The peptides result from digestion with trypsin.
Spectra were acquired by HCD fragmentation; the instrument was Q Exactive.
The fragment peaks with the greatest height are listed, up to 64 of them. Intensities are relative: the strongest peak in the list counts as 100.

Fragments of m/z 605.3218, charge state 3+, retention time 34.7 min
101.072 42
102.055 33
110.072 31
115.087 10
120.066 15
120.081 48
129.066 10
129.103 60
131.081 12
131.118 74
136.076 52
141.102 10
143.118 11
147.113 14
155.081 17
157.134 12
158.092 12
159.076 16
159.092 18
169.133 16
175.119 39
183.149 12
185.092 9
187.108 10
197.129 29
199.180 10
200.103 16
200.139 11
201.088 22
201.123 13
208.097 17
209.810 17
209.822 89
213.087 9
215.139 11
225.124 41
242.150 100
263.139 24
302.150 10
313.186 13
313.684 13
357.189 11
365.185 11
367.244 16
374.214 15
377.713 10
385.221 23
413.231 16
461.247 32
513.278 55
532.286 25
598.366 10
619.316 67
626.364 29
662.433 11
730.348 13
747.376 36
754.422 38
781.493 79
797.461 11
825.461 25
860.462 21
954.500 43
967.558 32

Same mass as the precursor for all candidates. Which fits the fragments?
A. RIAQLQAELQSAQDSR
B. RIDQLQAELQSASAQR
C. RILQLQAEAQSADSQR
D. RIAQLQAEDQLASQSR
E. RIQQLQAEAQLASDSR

B, which is RIDQLQAELQSASAQR.

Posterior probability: 0.99
Fragment matches: {"175.119": "y1 +R", "374.214": "y3 +AQ", "461.247": "y4 +S", "532.286": "y5 +A", "619.316": "y6 +S", "747.376": "y7 +Q", "860.462": "y8 +L", "385.221": "b3 +RID", "513.278": "b4 +Q", "626.364": "b5 +L", "313.684": "b5^2+", "754.422": "b6 +Q", "377.713": "b6^2+", "825.461": "b7 +A", "413.231": "b7^2+", "954.500": "b8 +E", "158.092": "y1-NH3", "357.189": "y3-NH3", "730.348": "y7-NH3", "365.185": "y7-H2O^2+", "598.366": "a5", "797.461": "a7", "313.186": "LQA internal", "101.072": "immonium Q", "102.055": "immonium E"}